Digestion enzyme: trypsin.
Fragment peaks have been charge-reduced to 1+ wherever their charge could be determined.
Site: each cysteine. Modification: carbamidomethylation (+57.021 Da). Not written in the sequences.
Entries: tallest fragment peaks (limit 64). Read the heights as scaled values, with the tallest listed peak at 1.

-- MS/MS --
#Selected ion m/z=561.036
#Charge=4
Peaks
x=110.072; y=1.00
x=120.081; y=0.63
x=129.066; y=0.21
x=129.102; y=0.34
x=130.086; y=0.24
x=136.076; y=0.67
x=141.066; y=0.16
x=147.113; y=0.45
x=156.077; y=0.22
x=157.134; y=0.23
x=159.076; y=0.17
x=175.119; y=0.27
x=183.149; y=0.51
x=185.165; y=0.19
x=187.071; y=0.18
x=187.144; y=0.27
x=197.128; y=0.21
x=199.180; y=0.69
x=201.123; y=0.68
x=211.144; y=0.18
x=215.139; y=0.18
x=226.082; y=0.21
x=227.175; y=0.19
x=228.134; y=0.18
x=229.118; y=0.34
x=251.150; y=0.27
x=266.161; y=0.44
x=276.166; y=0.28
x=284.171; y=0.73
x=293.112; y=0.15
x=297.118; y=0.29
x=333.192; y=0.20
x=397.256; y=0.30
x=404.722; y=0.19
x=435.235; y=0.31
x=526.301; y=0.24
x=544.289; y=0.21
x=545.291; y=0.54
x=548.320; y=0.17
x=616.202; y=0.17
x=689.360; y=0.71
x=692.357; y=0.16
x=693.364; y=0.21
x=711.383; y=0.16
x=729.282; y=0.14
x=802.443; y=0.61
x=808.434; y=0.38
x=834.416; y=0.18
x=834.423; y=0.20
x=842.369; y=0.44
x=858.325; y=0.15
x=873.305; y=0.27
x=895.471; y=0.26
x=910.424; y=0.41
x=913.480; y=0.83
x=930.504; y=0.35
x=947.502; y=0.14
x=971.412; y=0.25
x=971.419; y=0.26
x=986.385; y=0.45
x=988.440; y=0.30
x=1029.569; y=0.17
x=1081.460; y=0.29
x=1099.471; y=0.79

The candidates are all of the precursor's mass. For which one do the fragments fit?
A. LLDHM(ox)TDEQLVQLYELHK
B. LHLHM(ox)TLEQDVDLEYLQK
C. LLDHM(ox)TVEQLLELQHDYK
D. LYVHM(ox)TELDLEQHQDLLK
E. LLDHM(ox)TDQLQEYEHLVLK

Option A, LLDHM(ox)TDEQLVQLYELHK. Matched b and y ions: 12 for A, 3 for B, 3 for C, 2 for D and 4 for E.

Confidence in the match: near certain, 99%
Marked peaks: 110.072 imm H | 913.480 y7-NH3 | 1099.471 b9 | 284.171 y2 | 689.360 y5 | 199.180 a2 | 201.123 internal LD-CO | 136.076 imm Y | 802.443 y6 | 147.113 y1 | 266.161 y2-H2O | 842.369 b7 | 930.504 y7 | 129.102 y1-H2O | 229.118 internal LD | 397.256 y3 | 1081.460 b9-H2O | 251.150 internal LH | 971.412 b8 | 130.086 y1-NH3 | 526.301 y4 | 227.175 b2 | 228.134 internal VQ | 1029.569 y8 | 293.112 internal YE